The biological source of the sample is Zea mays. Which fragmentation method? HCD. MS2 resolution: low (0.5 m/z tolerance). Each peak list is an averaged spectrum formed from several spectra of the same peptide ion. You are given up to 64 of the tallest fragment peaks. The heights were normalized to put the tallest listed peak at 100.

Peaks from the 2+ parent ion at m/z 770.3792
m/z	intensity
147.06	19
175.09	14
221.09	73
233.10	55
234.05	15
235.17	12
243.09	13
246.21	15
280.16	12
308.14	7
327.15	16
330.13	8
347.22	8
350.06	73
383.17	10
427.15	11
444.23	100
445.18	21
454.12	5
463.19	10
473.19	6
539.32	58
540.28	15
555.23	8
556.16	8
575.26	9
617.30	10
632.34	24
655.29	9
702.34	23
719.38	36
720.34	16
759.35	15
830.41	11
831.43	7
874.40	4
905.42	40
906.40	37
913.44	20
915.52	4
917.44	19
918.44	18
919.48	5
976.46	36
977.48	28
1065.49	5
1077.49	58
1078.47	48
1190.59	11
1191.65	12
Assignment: YGEITAWSGMPTVK
Assignment confidence: 0.99
PTMs: none
Elemental formula: C70H106N16O21S
Bond coverage: 12 of 13
Ion assignments: 147.06 y(1); 221.09 b(2); 246.21 y(2); 330.13 y(3)-NH3; 347.22 y(3); 350.06 b(3); 427.15 y(4)-NH3; 444.23 y(4); 463.19 b(4); 539.32 y(10)²⁺; 575.26 y(5); 617.30 b(6)-H2O; 632.34 y(6); 702.34 y(7)-NH3; 719.38 y(7); 720.34 y(7) iso1; 905.42 y(8); 976.46 y(9); 977.48 y(9) iso1; 1077.49 y(10); 1078.47 y(10) iso1; 1190.59 y(11)